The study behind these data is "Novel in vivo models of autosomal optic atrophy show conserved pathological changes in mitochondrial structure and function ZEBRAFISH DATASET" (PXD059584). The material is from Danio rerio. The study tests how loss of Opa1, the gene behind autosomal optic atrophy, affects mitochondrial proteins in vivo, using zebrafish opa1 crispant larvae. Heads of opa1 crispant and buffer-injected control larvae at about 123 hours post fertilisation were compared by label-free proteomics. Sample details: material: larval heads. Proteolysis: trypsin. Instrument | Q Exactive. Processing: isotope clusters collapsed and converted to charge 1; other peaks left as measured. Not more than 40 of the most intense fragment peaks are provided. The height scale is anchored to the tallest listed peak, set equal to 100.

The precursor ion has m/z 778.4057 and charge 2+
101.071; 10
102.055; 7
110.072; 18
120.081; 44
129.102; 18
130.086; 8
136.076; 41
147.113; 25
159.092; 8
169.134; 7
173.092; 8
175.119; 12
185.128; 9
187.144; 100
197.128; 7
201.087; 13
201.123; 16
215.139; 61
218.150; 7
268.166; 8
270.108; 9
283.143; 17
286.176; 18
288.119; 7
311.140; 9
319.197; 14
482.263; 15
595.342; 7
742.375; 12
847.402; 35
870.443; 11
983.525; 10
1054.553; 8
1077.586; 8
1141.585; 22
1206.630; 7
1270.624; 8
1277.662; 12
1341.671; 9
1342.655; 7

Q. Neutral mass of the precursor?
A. The neutral mass is 1554.797 Da, from (m/z − 1.00728) × 2.

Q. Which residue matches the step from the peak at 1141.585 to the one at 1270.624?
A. Taking the difference yields 129.039, in agreement with glutamate (E), residue mass 129.043.

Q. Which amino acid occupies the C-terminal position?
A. Lysine (K).

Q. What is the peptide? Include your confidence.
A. TLAESALQM(ox)LYTAK
Conf.: secure
Lower-ranked matches: -

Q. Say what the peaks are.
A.
  147.113 y1 +K
  218.150 y2 +A
  319.197 y3 +T
  482.263 y4 +Y
  595.342 y5 +L
  742.375 y6 +M(ox)
  870.443 y7 +Q
  983.525 y8 +L
  1054.553 y9 +A
  1141.585 y10 +S
  1270.624 y11 +E
  1341.671 y12 +A
  215.139 b2 +TL
  286.176 b3 +A
  129.102 y1-H2O
  130.086 y1-NH3
  201.123 y2-NH3
  1077.586 y10-CH4SO
  1206.630 y11-CH4SO
  197.128 b2-H2O
  268.166 b3-H2O
  187.144 a2
  173.092 int TA
  185.128 int LA
  201.087 int AE
  270.108 int AES-H2O
  288.119 int AES
  101.071 Imm-Q
  102.055 Imm-E
  136.076 Imm-Y

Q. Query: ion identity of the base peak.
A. m/z 187.144 is identified as a2, representing the first 2 residues (TL), charge 1+, minus CO.

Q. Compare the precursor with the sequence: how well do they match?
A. The calculated m/z is 778.4054, so the error is +0.3 ppm.

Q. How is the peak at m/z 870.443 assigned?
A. Identity of m/z 870.443: y7 - the last 7 residues (QMLYTAK), charge 1+.

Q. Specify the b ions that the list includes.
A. b2 and b3.